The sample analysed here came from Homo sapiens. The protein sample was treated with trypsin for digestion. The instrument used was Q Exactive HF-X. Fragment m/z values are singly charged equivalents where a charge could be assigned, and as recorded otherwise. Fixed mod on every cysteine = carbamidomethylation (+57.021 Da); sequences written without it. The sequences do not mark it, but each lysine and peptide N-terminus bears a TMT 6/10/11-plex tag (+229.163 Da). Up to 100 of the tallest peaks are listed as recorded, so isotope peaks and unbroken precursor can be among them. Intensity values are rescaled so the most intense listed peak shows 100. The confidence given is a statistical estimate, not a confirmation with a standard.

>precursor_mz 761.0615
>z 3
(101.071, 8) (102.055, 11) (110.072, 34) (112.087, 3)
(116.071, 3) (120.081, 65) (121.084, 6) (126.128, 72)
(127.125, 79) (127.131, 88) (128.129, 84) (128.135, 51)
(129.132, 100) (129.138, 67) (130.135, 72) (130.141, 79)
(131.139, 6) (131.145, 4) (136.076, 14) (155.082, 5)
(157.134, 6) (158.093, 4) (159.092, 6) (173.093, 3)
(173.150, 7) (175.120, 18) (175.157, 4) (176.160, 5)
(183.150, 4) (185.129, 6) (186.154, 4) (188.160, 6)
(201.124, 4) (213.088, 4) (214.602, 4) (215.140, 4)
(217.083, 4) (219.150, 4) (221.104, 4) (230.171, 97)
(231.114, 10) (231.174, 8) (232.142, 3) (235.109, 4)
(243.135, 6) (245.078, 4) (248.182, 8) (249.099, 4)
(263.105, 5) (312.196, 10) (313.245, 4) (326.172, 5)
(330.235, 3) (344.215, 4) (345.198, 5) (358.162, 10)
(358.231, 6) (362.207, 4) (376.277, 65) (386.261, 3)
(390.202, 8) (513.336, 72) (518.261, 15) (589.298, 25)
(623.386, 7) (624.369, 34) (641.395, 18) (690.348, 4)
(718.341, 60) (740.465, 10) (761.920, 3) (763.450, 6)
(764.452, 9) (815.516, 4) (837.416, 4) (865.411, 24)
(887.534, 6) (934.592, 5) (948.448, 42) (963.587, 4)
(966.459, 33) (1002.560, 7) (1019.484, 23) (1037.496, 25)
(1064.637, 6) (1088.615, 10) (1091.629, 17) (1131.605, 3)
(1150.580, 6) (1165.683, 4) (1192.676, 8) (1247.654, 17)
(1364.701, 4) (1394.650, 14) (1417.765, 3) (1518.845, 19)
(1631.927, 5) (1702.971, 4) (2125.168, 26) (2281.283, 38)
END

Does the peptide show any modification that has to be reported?
No, nothing to report.

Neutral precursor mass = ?
Take the m/z, subtract 1.00728, multiply what remains by 3, and you get 2280.163 Da.

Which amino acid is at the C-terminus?
K = lysine.

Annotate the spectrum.
129.132 is reporter ion, 230.171 is tag ion, 127.131 is reporter ion, 128.129 is reporter ion, 130.141 is reporter ion, 127.125 is reporter ion, 513.336 is y2+, 126.128 is reporter ion, 130.135 is reporter ion, 129.138 is reporter ion, 120.081 is F immonium, 376.277 is y1+, 718.341 is b4+, 128.135 is reporter ion, 948.448 is b6-H2O+, 624.369 is y3-NH3+, 110.072 is H immonium, 966.459 is b6+, 589.298 is b3+, 1037.496 is b7+, 865.411 is b5+, 1019.484 is b7-H2O+, 641.395 is y3+, 518.261 is b2+, 1394.650 is b10+, 102.055 is E immonium, 740.465 is y4+, 358.162 is int. LED, 390.202 is b1+, 231.174 is tag ion iso1, 101.071 is Q immonium, 1002.560 is y6+, 623.386 is y3-H2O+, 887.534 is y5+, 243.135 is int. LE, 1150.580 is b8+, 157.134 is int. AL-CO, 121.084 is F immonium iso1, 185.129 is int. AL, 131.139 is reporter ion, 263.105 is int. DF, 155.082 is int. TA-H2O, 690.348 is a4+, 215.140 is int. LE-CO, 837.416 is a5+, 217.083 is int. ED-CO, 245.078 is int. ED, 362.207 is a1+, 235.109 is int. DF-CO, 131.145 is reporter ion, 1131.605 is y7+, 173.093 is int. TA

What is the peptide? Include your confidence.
CQAEFTALEDFVQHK
Estimated probability: 99%

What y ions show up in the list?
y1, y2, y3, y4, y5, y6 and y7.

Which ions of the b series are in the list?
b1, b2, b3, b4, b5, b6, b7, b8 and b10.